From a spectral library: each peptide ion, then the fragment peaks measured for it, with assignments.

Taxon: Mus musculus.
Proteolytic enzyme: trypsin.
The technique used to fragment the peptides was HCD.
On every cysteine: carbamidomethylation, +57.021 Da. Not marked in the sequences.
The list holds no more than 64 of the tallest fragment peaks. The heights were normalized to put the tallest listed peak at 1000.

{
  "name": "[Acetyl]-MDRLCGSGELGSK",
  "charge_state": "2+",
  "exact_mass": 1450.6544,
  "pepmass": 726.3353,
  "msms": {"101.071": 202, "102.055": [132, "Imm-E"], "110.072": 131, "115.087": 156, "120.081": 126, "129.102": [1000, "y1-H2O"], "130.065": 484, "130.086": [442, "y1-NH3"], "132.081": 170, "133.061": 126, "136.076": 178, "144.081": 208, "147.113": [655, "y1"], "159.092": 542, "170.060": 231, "185.056": 139, "185.165": 223, "201.124": 100, "202.082": [91, "int GSG"], "203.066": 113, "216.134": [111, "y2-H2O"], "218.150": 147, "220.092": 144, "230.096": 176, "234.145": [346, "y2"], "239.114": 90, "240.134": [106, "int LGS-H2O"], "242.077": 237, "242.150": 171, "255.109": 171, "257.092": 89, "258.091": 198, "258.144": [159, "int LGS"], "272.103": 90, "275.171": 104, "291.166": [492, "y3"], "334.176": 114, "386.206": 135, "404.250": [222, "y4"], "428.286": 258, "445.186": [97, "b3"], "455.262": 141, "468.697": 114, "473.272": 505, "477.176": 139, "507.274": 92, "514.262": 98, "558.270": [97, "b4"], "644.374": 147, "669.312": 153, "718.301": [122, "b5"], "757.455": 153, "760.338": 97, "844.487": 173, "903.408": 246, "919.375": [218, "b8"], "1020.424": [221, "a9"], "1030.563": 124, "1048.419": [653, "b9"], "1133.503": [126, "a10"], "1146.645": 90, "1161.497": [107, "b10"], "1218.524": [139, "b11"], "1277.549": 96}
}
Confidence in the match: 99%

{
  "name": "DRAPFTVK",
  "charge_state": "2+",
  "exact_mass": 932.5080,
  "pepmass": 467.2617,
  "msms": {"101.071": 79, "101.108": [47, "Imm-K"], "102.055": 59, "110.072": 406, "115.087": 46, "120.081": [148, "Imm-F"], "129.103": [906, "y1-H2O"], "130.086": [1000, "y1-NH3"], "136.076": 47, "141.102": [78, "int AP-CO"], "142.086": 37, "143.118": 78, "144.081": 98, "145.097": 64, "147.113": [928, "y1"], "159.092": 72, "169.097": [46, "int AP"], "173.092": 57, "173.129": 128, "178.134": 46, "185.165": 48, "217.134": [78, "int PF-CO"], "220.616": [44, "b4(2+)"], "223.156": 144, "245.128": [49, "int PF"], "246.181": [179, "y2"], "251.150": 55, "255.109": [216, "b2-NH3"], "272.136": [164, "b2"], "275.125": 48, "280.153": 115, "315.179": [69, "a3"], "321.672": 142, "326.146": [66, "b3-NH3"], "328.166": [69, "int PFT-H2O"], "331.198": 75, "335.668": [73, "b6-H2O(2+)"], "343.173": [316, "b3"], "344.674": [86, "b6(2+)"], "346.176": [47, "int PFT"], "347.230": [53, "y3"], "371.209": 55, "371.233": 64, "409.747": [73, "y7(2+)"], "440.225": [45, "b4"], "472.267": [50, "int RAPF"], "529.288": 40, "545.319": 40, "555.303": 46, "559.299": [206, "a5"], "573.314": 67, "587.294": [510, "b5"], "616.319": 67, "644.313": 340, "644.394": 50, "660.347": [270, "a6"], "670.331": [536, "b6-H2O"], "688.341": [551, "b6"], "715.387": 112, "741.403": 50, "743.383": 45, "759.415": [456, "a7"], "787.410": [117, "b7"], "804.435": 40}
}
Confidence in the match: 99%

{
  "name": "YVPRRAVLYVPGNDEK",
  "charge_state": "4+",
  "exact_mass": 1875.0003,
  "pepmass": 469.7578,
  "msms": {"102.055": [55, "Imm-E"], "110.072": 132, "119.049": 39, "120.081": 248, "127.087": [58, "int PG-CO"], "129.102": [381, "y1-H2O"], "130.065": 34, "130.086": [196, "y1-NH3"], "136.076": [1000, "Imm-Y"], "147.113": [249, "y1"], "155.082": [98, "int PG"], "159.092": 38, "163.940": 21, "175.087": 42, "181.951": 54, "230.077": [36, "int ND"], "235.144": [262, "a2"], "239.114": 34, "240.134": 56, "249.160": 79, "258.145": [221, "y2-H2O"], "263.139": [53, "b2"], "269.124": [114, "int PGN"], "276.155": [200, "y2"], "283.144": 51, "287.099": [85, "int GND"], "330.153": [188, "y6(2+)"], "336.699": [32, "b5(2+)"], "367.125": 49, "367.197": 33, "372.218": [71, "b6(2+)"], "384.151": [307, "int PGND"], "391.182": [52, "y3"], "407.755": 134, "414.763": 35, "421.262": 85, "421.753": [139, "b7(2+)"], "450.162": 30, "464.298": 687, "477.803": 103, "478.296": [508, "b8(2+)"], "496.168": 34, "505.225": [44, "y4"], "513.194": [47, "int PGNDE"], "524.959": 21, "531.205": 36, "545.830": 913, "559.337": 34, "559.827": [659, "b9(2+)"], "562.247": [224, "y5"], "576.975": 36, "595.363": 205, "609.362": [89, "b10(2+)"], "641.290": [46, "y6-H2O"], "659.299": [457, "y6"], "660.358": 28, "661.358": 38, "676.424": 35, "811.492": 36, "825.481": 25, "839.486": 39, "910.559": 33, "938.555": [49, "b8-NH3"], "955.582": [56, "b8"]}
}
Confidence in the match: 99%

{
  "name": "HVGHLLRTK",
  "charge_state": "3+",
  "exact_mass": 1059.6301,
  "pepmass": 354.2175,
  "msms": {"101.071": 42, "102.055": 88, "110.072": [936, "Imm-H"], "115.087": 40, "120.081": 408, "129.066": 55, "129.102": [1000, "y1-H2O"], "130.086": [238, "y1-NH3"], "136.076": 263, "138.066": 32, "140.071": 55, "141.102": 45, "147.113": [205, "y1"], "156.077": 55, "164.118": 40, "167.082": 32, "167.093": 88, "173.128": 45, "185.092": 43, "195.088": 70, "195.113": 31, "197.128": 51, "202.114": 421, "203.103": 43, "209.140": [145, "a2"], "216.111": [108, "b4(2+)"], "222.124": 58, "230.129": 57, "231.113": 107, "237.134": [133, "b2"], "240.134": 91, "253.166": 57, "257.160": 50, "258.123": 73, "258.145": 101, "263.139": 98, "266.161": [93, "a3"], "275.207": 46, "276.145": [90, "b3-H2O"], "277.836": 54, "284.172": 62, "285.134": 96, "294.156": [93, "b3"], "311.519": 66, "322.151": 93, "337.710": 51, "384.248": [35, "y6(2+)"], "385.186": 55, "389.250": 107, "401.757": 42, "403.197": 50, "403.221": [76, "a4"], "404.262": [48, "y3"], "405.192": 37, "431.215": [114, "b4"], "461.203": 55, "500.318": [59, "y4-NH3"], "502.334": 82, "517.346": [227, "y4"], "599.325": 39, "613.400": [31, "y5-NH3"], "630.429": [149, "y5"], "763.396": 34, "829.415": 33}
}
Confidence in the match: 99%

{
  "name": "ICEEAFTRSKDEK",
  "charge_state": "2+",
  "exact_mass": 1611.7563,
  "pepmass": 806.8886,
  "msms": {"102.055": [123, "Imm-E"], "129.102": [778, "y1-H2O"], "130.086": [360, "y1-NH3"], "131.118": 969, "133.043": [335, "Imm-C(cam)"], "147.113": [514, "y1"], "157.134": 146, "183.113": 191, "199.072": 175, "216.135": [131, "int SK"], "240.134": 207, "246.127": [332, "a2"], "257.096": 338, "258.145": [1000, "y2-H2O"], "262.086": [291, "int CE-CO"], "274.122": [931, "b2"], "276.155": [739, "y2"], "290.080": [499, "int CE"], "311.185": 182, "312.155": 262, "329.710": 337, "330.129": [87, "int EEA"], "391.182": [294, "y3"], "403.164": [254, "b3"], "419.123": [465, "int CEE"], "490.160": [252, "int CEEA"], "527.779": 389, "532.207": [129, "b4"], "581.322": 124, "588.303": [116, "y5-H2O"], "606.310": [100, "y5"], "612.770": 104, "669.313": [86, "b11(2+)"], "670.330": [170, "y11(2+)"], "677.290": 110, "733.832": [107, "b12(2+)"], "735.373": 153, "741.337": [149, "y12-H2O(2+)"], "741.830": [189, "y12-NH3(2+)"], "750.343": [631, "y12(2+)"], "762.409": [186, "y6"], "797.879": [113, "prec-H2O(2+)"], "863.459": [377, "y7"], "882.429": 121, "935.459": 305, "953.466": 150, "992.514": [121, "y8-H2O"], "1007.458": [87, "b8"], "1010.528": [562, "y8"], "1063.551": [85, "y9-H2O"], "1064.500": 405, "1081.562": [643, "y9"], "1082.512": 112, "1192.594": [125, "y10-H2O"], "1193.552": 96, "1210.606": [481, "y10"], "1211.563": 108, "1222.583": [227, "b10"], "1224.536": 203, "1321.635": [186, "y11-H2O"], "1337.617": [524, "b11"], "1339.649": [576, "y11"], "1466.650": [102, "b12"], "1499.673": [161, "y12"]}
}
Confidence in the match: 99%

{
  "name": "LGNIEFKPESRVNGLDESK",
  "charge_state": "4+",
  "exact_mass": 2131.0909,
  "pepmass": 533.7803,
  "msms": {"101.071": 36, "102.055": [77, "Imm-E"], "104.053": 175, "110.072": 55, "120.081": [277, "Imm-F"], "127.050": 61, "129.102": [1000, "y1-H2O"], "130.065": 41, "130.086": [179, "y1-NH3"], "136.076": 144, "143.118": [95, "a2"], "147.113": [245, "y1"], "155.045": 41, "159.092": 38, "171.113": [125, "b2"], "172.072": 200, "183.113": 61, "185.165": 162, "199.108": 53, "200.139": 140, "206.100": 120, "213.160": 49, "215.139": 42, "216.134": [80, "y2-H2O"], "228.134": 69, "234.145": [331, "y2"], "240.134": 89, "243.134": 86, "249.123": 36, "251.121": 278, "257.161": [59, "a3"], "262.139": 35, "276.170": 88, "283.144": 37, "285.156": [169, "b3"], "345.177": [104, "y3-H2O"], "363.187": [58, "y3"], "369.176": 35, "372.188": 34, "373.171": [33, "y7-NH3(2+)"], "397.172": 37, "414.199": [38, "int GNIE"], "537.268": 33, "552.785": [83, "y10(2+)"], "573.291": [40, "y5-H2O"], "624.298": 65, "648.320": [35, "y6"], "656.827": [39, "y12-H2O(2+)"], "657.324": [44, "b6-NH3"], "665.833": [354, "y12(2+)"], "674.012": 36, "729.881": [77, "y13(2+)"], "787.359": 70, "788.365": 124, "803.411": [34, "y14(2+)"], "803.917": [54, "y14(2+) M+1"], "853.431": 70, "854.432": 73, "858.931": [38, "y15-H2O(2+)"], "867.938": [52, "y15(2+)"], "935.433": 53, "968.479": 177, "1097.523": 75, "1330.659": [76, "y12"]}
}
Confidence in the match: 99%